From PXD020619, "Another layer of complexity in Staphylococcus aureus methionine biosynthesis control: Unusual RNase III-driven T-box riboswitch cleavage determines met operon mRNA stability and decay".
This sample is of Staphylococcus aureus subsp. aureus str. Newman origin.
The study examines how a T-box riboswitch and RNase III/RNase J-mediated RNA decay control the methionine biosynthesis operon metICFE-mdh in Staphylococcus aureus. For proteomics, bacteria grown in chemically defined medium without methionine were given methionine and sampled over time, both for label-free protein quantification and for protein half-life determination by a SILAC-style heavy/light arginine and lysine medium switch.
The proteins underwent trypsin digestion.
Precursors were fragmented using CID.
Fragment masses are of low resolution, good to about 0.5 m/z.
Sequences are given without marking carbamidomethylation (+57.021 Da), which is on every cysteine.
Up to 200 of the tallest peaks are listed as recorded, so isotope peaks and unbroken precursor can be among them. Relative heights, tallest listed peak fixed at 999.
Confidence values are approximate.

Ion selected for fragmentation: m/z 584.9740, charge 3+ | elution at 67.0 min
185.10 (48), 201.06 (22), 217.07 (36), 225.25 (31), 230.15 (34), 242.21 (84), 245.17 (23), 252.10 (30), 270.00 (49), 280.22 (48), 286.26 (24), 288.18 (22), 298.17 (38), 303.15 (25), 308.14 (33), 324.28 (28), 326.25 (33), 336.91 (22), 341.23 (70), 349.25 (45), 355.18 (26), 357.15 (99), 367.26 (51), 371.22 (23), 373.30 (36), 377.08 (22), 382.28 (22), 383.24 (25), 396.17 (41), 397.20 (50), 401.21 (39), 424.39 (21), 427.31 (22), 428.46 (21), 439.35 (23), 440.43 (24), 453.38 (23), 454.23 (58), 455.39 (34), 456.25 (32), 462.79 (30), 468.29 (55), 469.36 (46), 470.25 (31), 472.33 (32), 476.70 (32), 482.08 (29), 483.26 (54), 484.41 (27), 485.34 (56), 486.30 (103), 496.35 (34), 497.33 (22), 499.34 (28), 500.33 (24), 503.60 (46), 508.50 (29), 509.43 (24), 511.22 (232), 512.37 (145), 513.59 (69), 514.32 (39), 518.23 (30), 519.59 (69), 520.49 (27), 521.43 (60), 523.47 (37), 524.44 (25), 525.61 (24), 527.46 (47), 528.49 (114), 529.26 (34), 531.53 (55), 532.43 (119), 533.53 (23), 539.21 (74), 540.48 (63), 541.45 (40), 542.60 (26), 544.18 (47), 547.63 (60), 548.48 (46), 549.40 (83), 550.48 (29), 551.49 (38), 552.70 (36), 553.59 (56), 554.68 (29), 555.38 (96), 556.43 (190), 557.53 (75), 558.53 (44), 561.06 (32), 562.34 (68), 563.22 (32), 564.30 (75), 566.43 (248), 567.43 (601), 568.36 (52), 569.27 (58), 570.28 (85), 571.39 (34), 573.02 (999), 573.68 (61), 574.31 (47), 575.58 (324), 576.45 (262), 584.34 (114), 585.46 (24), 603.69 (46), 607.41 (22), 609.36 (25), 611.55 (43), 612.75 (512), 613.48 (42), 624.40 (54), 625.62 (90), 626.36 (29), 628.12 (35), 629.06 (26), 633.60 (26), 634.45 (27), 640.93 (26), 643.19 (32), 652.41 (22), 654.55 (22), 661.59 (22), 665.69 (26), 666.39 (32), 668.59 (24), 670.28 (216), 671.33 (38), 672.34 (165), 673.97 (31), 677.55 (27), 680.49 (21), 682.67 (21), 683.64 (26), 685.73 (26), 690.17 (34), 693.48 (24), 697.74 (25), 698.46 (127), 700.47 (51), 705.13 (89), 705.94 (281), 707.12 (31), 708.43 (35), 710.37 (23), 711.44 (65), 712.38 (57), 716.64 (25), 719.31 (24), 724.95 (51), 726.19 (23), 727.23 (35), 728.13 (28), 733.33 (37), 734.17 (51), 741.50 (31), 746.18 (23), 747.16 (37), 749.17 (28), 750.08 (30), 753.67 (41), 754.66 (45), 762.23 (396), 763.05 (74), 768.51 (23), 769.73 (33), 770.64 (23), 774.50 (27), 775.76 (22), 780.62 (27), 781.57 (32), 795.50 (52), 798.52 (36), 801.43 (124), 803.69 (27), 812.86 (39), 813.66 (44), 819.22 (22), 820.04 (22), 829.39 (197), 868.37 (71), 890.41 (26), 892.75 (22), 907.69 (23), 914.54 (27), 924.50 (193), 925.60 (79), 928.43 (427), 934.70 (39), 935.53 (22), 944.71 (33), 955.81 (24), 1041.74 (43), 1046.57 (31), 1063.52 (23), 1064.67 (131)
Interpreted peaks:
| m/z | ion |
|---|---|
| 185.10 | y1 +R(+10.01) |
| 357.15 | y3 +AT |
| 486.30 | y4 +E |
| 672.34 | y6 +VS |
| 801.43 | y7 +E |
| 556.43 | y10++ +SSK(+8.01) |
| 612.75 | y11++ +L |
| 670.28 | y12++ +D |
| 705.94 | y13++ +A |
| 762.23 | y14++ +I |
| 511.22 | b5-H2O |
| 532.43 | b10-H2O++ |
Ranking:
* QTIADLSSK(+8.01)EVSEATR(+10.01) (99%)
Modifications: a heavy SILAC label on K9 and a heavy SILAC label on R16; Formula: C59[13C]12H123N15[15N]6O29; Precursor error: -1.1 ppm; Backbone bonds with an ion: 10 of 15; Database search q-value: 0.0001; Order not fixed by the main ion series: Q1-T2, S7-K9, V11-S12, A14-T15